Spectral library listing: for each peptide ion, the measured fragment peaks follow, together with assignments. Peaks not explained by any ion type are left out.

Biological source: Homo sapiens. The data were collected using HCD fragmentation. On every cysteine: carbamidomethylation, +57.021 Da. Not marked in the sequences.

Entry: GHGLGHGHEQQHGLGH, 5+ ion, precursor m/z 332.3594
picco 101.071: 52 = imm Q
picco 102.055: 105 = imm E
picco 110.072: 1000 = imm H
picco 156.077: 300 = y1
picco 167.093: 252 = a2
picco 195.088: 400 = b2
picco 213.098: 239 = y2
picco 252.109: 88 = b3
picco 260.635: 49 = y5^2
picco 316.148: 43 = y6-NH3^2
picco 320.955: 127 = y15^5
picco 321.156: 97 = y15^5 isotope
picco 321.356: 51 = y15^5 2nd isotope
picco 326.182: 49 = y3
picco 337.198: 37 = a4
picco 365.193: 65 = b4
picco 367.173: 80 = y10^3
picco 377.180: 40 = b8^2
picco 380.180: 48 = b11^3
picco 383.204: 151 = y4
picco 412.859: 65 = y11^3
picco 431.866: 93 = y12^3
picco 444.210: 48 = y8-H2O^2
picco 520.261: 43 = y5
picco 550.252: 52 = y10^2
How sure: 0.99